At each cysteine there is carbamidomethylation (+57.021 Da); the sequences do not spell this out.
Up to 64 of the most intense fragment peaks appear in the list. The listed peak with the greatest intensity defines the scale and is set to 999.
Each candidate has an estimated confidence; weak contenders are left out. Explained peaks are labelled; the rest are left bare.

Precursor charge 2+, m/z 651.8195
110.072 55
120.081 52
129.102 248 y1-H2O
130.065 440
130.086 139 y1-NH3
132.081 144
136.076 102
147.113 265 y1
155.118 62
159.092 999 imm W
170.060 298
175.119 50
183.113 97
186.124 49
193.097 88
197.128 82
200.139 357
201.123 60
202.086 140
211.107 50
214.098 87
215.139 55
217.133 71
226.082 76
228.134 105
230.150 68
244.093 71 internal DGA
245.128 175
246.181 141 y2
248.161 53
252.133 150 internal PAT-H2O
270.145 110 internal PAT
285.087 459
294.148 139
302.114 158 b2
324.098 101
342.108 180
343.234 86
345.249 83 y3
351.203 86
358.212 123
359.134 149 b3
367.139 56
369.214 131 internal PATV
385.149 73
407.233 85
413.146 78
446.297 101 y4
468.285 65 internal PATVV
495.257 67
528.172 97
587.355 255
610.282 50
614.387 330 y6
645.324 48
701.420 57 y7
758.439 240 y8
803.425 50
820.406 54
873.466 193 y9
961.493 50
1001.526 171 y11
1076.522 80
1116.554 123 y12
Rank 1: WDGADGSPATVVK (firm)
Calculated mass: 1301.6252 Da
Share of listed intensity explained: 44%
Bond coverage: 11 of 12
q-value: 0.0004
Measured neutral mass: 1301.624 Da
Residues whose order the peaks leave open: P8-A9

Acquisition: The study's record names Spodoptera frugiperda and Trichoplusia ni. Conditions of this sample: strain: Sf21; material: cells; extract: tryptic peptides, high pH reversed-phase prefractionated; method: MaxQuant Andromeda peak list, HCD FTMS. Proteins were digested with trypsin. Fragment peaks have been charge-reduced to 1+ wherever their charge could be determined.